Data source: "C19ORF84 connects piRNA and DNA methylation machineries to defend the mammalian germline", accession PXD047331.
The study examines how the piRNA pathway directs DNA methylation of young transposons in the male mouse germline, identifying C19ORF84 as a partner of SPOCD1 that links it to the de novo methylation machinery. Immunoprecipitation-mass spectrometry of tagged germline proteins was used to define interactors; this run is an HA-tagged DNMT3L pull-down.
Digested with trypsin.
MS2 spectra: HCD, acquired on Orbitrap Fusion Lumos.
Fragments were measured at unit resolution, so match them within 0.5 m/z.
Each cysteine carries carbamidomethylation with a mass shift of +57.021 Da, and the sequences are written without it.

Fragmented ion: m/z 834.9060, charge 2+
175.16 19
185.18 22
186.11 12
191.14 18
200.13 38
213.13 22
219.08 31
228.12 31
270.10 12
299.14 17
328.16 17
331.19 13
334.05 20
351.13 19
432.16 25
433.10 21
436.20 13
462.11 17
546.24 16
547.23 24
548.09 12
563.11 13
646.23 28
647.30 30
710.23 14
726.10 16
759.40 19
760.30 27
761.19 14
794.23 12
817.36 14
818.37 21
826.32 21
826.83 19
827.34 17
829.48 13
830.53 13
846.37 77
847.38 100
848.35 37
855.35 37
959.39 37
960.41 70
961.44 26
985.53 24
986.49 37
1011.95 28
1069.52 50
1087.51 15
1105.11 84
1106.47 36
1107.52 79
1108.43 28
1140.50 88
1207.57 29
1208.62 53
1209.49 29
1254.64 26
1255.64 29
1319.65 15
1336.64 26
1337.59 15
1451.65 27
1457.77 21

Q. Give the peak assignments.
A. 175.16 y1+ | 432.16 y3+ | 547.23 y4+ | 646.23 y5+ | 759.40 y6+ | 846.37 y7+ | 959.39 y8+ | 1106.47 y9+ | 1207.57 y10+ | 219.08 b2+ | 334.05 b3+ | 462.11 b4+ | 563.11 b5+ | 710.23 b6+ | 228.12 y2-H2O+ | 546.24 b5-NH3+ | 191.14 a2+

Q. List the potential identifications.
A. M[+15.9949]ADQTFISIVDWAR (confidence 99%)

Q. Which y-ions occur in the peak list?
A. y1, y3, y4, y5, y6, y7, y8, y9 and y10.

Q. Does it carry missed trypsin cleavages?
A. Missed sites: 0.